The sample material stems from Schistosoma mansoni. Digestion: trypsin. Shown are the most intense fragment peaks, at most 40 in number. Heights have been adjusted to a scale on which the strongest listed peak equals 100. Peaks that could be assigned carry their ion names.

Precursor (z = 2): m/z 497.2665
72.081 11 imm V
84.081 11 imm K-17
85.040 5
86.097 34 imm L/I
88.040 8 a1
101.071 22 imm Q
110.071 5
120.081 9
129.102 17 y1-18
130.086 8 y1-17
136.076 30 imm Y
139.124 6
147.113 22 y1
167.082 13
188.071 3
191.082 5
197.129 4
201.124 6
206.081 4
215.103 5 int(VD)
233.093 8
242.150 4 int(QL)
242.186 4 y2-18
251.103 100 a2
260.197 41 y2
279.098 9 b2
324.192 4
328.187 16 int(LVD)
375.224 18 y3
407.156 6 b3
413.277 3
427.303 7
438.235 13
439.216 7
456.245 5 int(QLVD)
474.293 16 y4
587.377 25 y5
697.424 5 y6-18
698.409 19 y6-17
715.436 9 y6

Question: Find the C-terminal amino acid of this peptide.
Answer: Lysine (K)

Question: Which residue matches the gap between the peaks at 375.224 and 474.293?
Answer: Gap 99.069: valine (V), residue mass 99.068.

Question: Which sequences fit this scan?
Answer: DYQLVDIK (very high, 99%)

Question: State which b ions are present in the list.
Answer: b2 and b3.

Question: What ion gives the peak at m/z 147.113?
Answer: m/z 147.113 is identified as y1, representing the last residue (K), charge 1+.